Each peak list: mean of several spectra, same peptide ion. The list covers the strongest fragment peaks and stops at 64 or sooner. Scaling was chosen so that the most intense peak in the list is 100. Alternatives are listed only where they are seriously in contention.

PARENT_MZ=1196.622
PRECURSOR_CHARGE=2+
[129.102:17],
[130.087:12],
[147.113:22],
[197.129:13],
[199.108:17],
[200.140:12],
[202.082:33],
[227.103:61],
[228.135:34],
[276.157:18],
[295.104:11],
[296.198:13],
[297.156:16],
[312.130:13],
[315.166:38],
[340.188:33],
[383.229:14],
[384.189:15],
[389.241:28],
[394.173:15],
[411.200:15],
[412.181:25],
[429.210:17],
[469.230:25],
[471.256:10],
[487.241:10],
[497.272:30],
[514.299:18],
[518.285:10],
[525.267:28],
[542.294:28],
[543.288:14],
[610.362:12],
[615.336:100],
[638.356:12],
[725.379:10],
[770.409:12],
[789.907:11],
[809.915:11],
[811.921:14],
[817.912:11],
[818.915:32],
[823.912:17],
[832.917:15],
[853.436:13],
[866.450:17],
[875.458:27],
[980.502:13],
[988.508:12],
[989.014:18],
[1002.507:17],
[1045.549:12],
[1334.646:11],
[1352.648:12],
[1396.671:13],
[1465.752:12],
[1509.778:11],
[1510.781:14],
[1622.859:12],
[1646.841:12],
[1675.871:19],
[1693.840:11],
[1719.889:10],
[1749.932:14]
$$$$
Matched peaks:
147.113 y1
276.157 y2
389.241 y3
1396.671 y13
1509.778 y14
1622.859 y15
811.921 y15²⁺
228.135 b3
315.166 b4
429.210 b5
542.294 b6
770.409 b8
129.102 y1-H2O
130.087 y1-NH3
1719.889 y16-H2O
297.156 b4-H2O
411.200 b5-H2O
412.181 b5-NH3
525.267 b6-NH3
638.356 b7-NH3
866.450 b9-NH3
200.140 a3
514.299 a6
543.288 b6 iso1
1510.781 y14 iso1
Rank 1: AGVSNLLDILSAVTGQSIPELEK with a potassium ion in place of a proton (+37.956 Da) (unlocalised) (very high)
Protein: Tryptophan--tRNA ligase (trpS, P00954) | Protein positions: 241-263

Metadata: Species sampled: Escherichia coli. Fragmentation used: HCD.